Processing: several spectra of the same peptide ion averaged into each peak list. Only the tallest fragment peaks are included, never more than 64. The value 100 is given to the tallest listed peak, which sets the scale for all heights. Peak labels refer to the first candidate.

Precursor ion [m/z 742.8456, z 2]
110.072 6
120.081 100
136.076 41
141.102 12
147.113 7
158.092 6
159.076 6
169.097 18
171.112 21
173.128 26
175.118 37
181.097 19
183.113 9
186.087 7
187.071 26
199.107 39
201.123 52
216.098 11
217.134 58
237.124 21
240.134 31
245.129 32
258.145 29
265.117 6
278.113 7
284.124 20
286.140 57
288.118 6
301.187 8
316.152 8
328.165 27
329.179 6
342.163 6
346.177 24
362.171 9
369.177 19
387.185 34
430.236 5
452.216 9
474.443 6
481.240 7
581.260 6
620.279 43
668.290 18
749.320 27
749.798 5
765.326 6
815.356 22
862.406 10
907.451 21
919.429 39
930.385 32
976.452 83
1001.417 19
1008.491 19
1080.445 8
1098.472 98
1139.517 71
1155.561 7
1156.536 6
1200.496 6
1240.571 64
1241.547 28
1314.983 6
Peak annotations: 120.081: Imm-F; 136.076: Imm-Y; 158.092: y1-NH3; 159.076: int. EG-CO; 171.112: int. GL; 175.118: y1; 181.097: int. PT-H2O; 186.087: int. GGA; 187.071: int. EG; 199.107: int. PT; 217.134: a2; 237.124: int. TY-CO; 245.129: b2; 265.117: int. TY; 278.113: int. YGG; 328.165: b3-H2O; 346.177: b3; 362.171: int. PTY; 620.279: y6; 749.320: y7; 862.406: y8; 919.429: y9; 976.452: y10; 1139.517: y11; 1240.571: y12
Suggested sequence: FPTYGGLEGGAMER
Est. probability: 0.99
PTMs: none; Molecular formula: C65H97N17O21S; Theoretical neutral mass: 1483.6766 Da; Share of listed intensity explained: 54%; Bond coverage: 8 of 13; Protein: Tryptophanase (tnaA, P0A853); Residues: 304-317; Taxon: Escherichia coli; Order taken from the database: F1-P2, G9-E13

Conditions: The sample derives from Escherichia coli. Frag. method: HCD.